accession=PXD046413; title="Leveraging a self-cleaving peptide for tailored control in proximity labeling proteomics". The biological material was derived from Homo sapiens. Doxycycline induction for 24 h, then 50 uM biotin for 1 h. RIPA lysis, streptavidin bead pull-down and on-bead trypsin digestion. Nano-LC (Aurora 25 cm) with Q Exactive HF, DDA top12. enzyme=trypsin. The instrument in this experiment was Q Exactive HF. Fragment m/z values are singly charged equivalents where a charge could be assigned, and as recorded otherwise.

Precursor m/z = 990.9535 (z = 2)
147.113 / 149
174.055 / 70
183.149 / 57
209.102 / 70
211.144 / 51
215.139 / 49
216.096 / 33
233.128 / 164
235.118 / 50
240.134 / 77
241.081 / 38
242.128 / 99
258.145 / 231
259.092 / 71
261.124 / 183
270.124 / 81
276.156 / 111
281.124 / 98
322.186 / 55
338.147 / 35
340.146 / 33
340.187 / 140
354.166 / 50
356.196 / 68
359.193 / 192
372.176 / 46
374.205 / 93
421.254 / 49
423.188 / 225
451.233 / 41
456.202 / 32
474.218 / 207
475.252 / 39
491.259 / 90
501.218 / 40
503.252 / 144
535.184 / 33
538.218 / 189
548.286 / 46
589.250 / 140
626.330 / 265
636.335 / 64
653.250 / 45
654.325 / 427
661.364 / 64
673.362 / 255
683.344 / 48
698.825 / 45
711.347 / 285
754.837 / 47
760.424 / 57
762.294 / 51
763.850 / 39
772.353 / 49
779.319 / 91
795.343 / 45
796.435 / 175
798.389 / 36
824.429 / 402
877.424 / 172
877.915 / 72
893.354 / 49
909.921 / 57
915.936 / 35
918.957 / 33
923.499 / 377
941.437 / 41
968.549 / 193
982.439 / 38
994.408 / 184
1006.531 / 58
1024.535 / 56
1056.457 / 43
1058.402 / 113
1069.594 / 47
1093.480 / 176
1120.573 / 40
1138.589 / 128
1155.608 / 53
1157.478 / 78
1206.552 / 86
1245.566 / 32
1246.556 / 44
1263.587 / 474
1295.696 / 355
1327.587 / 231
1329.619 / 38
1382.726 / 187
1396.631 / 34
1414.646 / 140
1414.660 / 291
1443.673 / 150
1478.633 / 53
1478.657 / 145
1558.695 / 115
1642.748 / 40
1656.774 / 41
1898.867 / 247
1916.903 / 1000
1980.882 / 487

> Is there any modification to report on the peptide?
Yes, modified as follows: oxidation to kynurenine on W11 and oxidation on M14.

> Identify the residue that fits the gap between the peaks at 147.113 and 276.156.
The gap is 129.043, which matches glutamate (E), residue mass 129.043.

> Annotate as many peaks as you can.
y1 +K = 147.113, y2 +E = 276.156, y3 +M(+15.99) = 423.188, y4 +D = 538.218, y5 +D = 653.250, y8 +TNW(+3.99) = 1058.402, y12 = 1478.657, b2 +YP = 261.124, b3 +I = 374.205, b4 +E = 503.252, b8 = 923.499, b9 +T = 1024.535, b10 +N = 1138.589, b12 +W(+3.99)D = 1443.673, b13 +D = 1558.695, y2-18 = 258.145, y3-64 = 359.193, y4-64 = 474.218, y5-64 = 589.250, y6-64 = 779.319, y8-64 = 994.408, y12-64 = 1414.660, y13-18^2 = 795.343, b3-18 = 356.196, b9-18 = 1006.531, b10-18 = 1120.573, a2 = 233.128, a4 = 475.252, prec-17^2 = 982.439, PIE internal = 340.187, HGII internal = 421.254

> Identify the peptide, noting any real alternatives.
YPIEHGIITNW(+3.99)DDM(+15.99)EK
Reliability: 90%
Other possibilities: nothing close

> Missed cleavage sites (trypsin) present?
Zero.

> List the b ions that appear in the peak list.
b2, b3, b4, b8, b9, b10, b12 and b13.

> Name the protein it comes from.
Actin, alpha skeletal muscle (ACTA1, P68133), residues 71 to 86 (shared; other genes: 3).

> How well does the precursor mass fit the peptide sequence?
With a calculated m/z of 990.9540, the error comes to -0.5 ppm.